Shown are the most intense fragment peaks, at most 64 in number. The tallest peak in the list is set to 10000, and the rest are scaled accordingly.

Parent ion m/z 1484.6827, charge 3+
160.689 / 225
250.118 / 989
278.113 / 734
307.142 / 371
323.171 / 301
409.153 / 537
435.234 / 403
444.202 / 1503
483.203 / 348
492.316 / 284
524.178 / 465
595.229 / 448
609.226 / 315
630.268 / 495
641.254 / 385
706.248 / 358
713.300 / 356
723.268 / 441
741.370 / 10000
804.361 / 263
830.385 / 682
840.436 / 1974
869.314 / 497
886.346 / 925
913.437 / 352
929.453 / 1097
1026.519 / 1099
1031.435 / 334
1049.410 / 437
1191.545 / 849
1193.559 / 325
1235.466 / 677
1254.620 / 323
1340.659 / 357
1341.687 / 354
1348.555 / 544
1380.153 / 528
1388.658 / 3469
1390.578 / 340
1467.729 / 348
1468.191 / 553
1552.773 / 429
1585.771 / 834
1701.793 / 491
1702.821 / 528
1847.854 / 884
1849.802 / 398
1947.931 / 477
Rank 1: NYMDAQYYGEIGIGTPPQC(cam)FTVVFDTGSSNLWVPSIHC(cam)K (fairly confident, 90%)
Modified residues: carbamidomethylation on C19 and carbamidomethylation on C38
Chemical formula: C200H291N49O61S3
Theoretical neutral mass: 4451.0337 Da
Intensity explained: 74%
Species: Homo sapiens
Neutral mass: 4451.026 Da
Residues whose order the peaks leave open: N1-Y2, A5-Q6, G9-E10, G12-T15, P16-V23, F24-D25, T26-S28, S29-L31, P34-I36, C38-K39
Matched peaks:
ion	m/z
y2	307.142
y3	444.202
y6	741.370
y7	840.436
y8	1026.519
y11	1340.659
y14	1585.771
y16	1847.854
y24++	1388.658
b2	278.113
b3	409.153
b4	524.178
b6	723.268
b7	886.346
b8	1049.410
b10	1235.466
b11	1348.555
y24-NH3++	1380.153
b6-NH3	706.248
b7-NH3	869.314
a2	250.118
internal-PPQ	323.171
internal-PSIH	435.234
internal-PPQC(cam)	483.203
internal-PPQC(cam)F	630.268

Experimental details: The biological material was derived from Homo sapiens. Experimental condition: material: retinal pigment epithelium, organelle-enriched fraction; clinical group: no AMD (Minnesota Grading System stage 1). Digestion: trypsin. The instrument in this experiment was Orbitrap Fusion Lumos.